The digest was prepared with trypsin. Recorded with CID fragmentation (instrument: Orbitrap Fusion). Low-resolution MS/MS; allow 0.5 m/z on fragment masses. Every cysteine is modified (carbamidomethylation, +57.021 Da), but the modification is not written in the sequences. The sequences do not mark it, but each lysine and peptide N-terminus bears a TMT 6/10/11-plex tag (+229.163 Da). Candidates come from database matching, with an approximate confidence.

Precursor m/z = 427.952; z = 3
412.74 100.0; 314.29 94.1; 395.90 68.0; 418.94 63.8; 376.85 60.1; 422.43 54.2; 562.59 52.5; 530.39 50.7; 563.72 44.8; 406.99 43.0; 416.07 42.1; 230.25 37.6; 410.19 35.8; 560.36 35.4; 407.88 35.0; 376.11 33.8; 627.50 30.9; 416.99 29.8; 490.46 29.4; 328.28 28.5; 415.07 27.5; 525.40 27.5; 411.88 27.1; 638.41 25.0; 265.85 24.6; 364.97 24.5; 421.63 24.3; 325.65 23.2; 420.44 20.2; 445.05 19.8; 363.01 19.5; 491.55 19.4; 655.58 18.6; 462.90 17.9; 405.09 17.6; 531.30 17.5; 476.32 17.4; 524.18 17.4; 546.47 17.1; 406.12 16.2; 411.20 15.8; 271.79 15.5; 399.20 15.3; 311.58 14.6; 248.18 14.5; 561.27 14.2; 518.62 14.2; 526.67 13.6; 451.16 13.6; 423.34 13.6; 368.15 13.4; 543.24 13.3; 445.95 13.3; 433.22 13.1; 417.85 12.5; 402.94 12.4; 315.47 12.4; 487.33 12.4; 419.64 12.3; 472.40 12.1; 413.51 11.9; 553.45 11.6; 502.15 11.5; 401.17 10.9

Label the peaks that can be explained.
y1 (376.11), y2 (433.22), y3 (530.39), y4 (627.50), y4²⁺ (314.29), b4 (655.58), b4²⁺ (328.28), b5²⁺ (376.85), y3+i (531.30)

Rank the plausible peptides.
RVGLPPGK
Conf.: 99%
Next best: none found

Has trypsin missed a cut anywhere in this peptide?
Yes: after R1 (1 in all).

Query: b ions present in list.
b4 and b5.

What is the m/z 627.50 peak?
The peak at m/z 627.50 is the ion y4, which here means the last 4 residues (PPGK), charge 1+.

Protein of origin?
Nucleolar and coiled-body phosphoprotein 1 (NOLC1, Q14978), residues 111 to 118.